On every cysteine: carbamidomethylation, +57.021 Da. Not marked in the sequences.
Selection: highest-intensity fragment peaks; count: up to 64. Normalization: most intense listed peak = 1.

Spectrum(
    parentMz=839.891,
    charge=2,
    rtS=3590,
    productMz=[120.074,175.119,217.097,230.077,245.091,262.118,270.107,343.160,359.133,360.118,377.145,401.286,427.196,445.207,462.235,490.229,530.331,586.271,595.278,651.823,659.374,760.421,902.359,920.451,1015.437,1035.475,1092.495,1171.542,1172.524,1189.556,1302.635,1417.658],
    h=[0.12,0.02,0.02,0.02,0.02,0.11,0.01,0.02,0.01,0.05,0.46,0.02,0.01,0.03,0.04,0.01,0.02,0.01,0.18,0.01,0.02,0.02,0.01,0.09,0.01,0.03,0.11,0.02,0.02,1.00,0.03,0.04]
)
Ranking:
* FNDLPGDCTEELLR - near certain
Mods: only the fixed ones
Chemical formula: C71H111N19O26S
Calculated monoisotopic mass: 1677.7668 Da
Backbone bonds with an ion: 11 of 13
From protein: Dynein heavy chain, cytoplasmic (SMACR_00761, A0A8S9A2I0)
Organism: Sordaria macrospora
Precursor neutral mass: 1677.767 Da
Order taken from the database: F1-N2
Marked peaks: 1189.556 y10; 377.145 b3; 595.278 y10^2; 1092.495 y9; 262.118 b2; 920.451 y7; 360.118 b3-NH3; 462.235 a4; 1417.658 y12; 1035.475 y8; 1302.635 y11; 175.119 y1; 343.160 int(NDL); 760.421 y6; 230.077 int(ND); 530.331 y4; 245.091 b2-NH3; 1171.542 y10-H2O; 401.286 y3; 1172.524 y10-NH3; 659.374 y5; 490.229 b4; 651.823 y11^2; 270.107 int(PGD); 586.271 y10-H2O^2; 359.133 b3-H2O

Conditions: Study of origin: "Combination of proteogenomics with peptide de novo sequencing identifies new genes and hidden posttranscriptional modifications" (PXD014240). The biological material was derived from Sordaria macrospora. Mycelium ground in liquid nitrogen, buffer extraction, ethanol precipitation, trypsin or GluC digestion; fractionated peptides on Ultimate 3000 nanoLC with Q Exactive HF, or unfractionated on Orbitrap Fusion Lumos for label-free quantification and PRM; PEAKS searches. Conditions of this sample: strain: R19027 (wild type); genotype: wild type; genome: PRJNA391581; material: mycelium; time: 7 days; medium: BMM liquid medium; method: trypsin digestion, pH 8. The sample was digested using trypsin.